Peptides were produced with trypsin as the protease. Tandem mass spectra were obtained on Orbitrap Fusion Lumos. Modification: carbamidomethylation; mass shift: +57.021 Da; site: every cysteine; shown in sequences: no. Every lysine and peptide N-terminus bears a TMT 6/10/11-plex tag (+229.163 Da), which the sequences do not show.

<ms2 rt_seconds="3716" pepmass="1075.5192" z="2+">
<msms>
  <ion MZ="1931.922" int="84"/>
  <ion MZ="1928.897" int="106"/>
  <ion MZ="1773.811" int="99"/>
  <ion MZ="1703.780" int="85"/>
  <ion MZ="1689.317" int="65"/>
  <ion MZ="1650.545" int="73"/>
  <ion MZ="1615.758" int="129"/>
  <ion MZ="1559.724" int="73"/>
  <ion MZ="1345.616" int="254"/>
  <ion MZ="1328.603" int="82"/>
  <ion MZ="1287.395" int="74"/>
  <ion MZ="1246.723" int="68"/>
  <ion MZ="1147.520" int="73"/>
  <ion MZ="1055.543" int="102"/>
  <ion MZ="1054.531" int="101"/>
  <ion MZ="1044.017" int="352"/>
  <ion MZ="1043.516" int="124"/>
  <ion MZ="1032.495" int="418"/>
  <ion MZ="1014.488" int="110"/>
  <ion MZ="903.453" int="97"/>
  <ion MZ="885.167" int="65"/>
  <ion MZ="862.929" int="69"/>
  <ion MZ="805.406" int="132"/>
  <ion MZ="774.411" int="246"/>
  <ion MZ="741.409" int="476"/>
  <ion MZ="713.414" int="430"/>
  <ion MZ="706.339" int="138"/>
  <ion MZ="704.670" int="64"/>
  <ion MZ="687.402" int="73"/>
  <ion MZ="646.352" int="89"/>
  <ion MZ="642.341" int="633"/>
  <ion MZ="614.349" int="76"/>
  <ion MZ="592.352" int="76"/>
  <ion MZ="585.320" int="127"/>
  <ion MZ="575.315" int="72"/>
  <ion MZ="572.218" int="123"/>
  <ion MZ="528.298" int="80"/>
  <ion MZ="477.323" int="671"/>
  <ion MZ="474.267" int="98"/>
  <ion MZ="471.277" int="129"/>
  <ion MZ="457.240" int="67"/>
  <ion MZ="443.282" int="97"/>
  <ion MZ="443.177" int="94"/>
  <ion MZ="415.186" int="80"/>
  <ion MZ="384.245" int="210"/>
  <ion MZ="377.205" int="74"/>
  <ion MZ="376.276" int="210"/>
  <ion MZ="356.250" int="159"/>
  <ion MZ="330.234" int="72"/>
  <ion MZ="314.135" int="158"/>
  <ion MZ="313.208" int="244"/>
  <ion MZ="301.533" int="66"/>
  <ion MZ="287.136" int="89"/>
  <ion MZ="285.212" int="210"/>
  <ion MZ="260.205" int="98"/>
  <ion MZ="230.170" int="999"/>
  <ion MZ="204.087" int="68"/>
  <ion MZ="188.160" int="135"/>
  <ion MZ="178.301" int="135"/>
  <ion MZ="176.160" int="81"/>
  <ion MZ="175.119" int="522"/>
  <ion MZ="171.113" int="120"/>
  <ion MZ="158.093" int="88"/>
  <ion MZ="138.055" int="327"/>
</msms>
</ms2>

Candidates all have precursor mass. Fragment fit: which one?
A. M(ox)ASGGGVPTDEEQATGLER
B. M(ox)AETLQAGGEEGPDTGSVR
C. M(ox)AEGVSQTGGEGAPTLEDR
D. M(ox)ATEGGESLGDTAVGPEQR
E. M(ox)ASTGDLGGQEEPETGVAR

The answer is A.

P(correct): 99%
Assigned peaks: 158.093 is y1-NH3, 175.119 is y1, 230.170 is tag ion, 287.136 is y2-NH3, 314.135 is int. PTD, 377.205 is b1, 384.245 is b2-CH4SO, 443.177 is int. PTDE, 457.240 is y4-NH3, 471.277 is b3-CH4SO, 474.267 is y4, 528.298 is b4-CH4SO, 572.218 is int. PTDEE, 575.315 is y5, 585.320 is b5-CH4SO, 642.341 is b6-CH4SO, 646.352 is y6, 706.339 is b6, 741.409 is b7-CH4SO, 774.411 is y7, 805.406 is b7, 903.453 is y8, 1014.488 is y9-H2O, 1032.495 is y9, 1043.516 is parent-CH4SO^2+, 1054.531 is b10-CH4SO, 1055.543 is b10-CH4SO 13C, 1147.520 is y10, 1328.603 is y12-NH3, 1345.616 is y12, 1615.758 is y16, 1773.811 is y18